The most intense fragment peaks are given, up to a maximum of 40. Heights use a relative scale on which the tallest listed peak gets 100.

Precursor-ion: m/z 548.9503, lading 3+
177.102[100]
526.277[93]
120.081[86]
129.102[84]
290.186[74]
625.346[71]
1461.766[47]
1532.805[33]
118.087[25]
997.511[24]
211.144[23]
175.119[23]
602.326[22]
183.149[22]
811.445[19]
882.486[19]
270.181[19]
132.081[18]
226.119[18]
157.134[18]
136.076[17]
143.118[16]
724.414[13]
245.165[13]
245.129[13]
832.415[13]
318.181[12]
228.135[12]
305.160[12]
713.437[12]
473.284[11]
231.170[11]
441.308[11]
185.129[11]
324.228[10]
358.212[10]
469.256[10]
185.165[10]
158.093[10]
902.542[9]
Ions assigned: 175.119 y1 +R; 469.256 y3 +FF; 526.277 y4 +G; 625.346 y5 +V; 724.414 y6 +V; 811.445 y7 +S; 882.486 y8 +A; 997.511 y9 +D; 318.181 b2 +[+57.0215]-FI; 158.093 y1-NH3; 305.160 y2-NH3; 177.102 a1; 290.186 a2; 120.081 imm F
Peptide call: [+57.0215]-FISDKDASVVGFFR
Assignment confidence: 75%
Competing matches: anything else 25%
Measured neutral mass: 1643.829 Da

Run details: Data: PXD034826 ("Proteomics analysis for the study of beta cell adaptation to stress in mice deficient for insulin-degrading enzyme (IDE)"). Sample: Mus musculus. Conditions of this sample: strain: NOD; material: pancreatic islets. Proteolytic enzyme: trypsin. The spectra were recorded on timsTOF. The peak lists were processed by MaxQuant, which moves fragments of known charge to their 1+ m/z.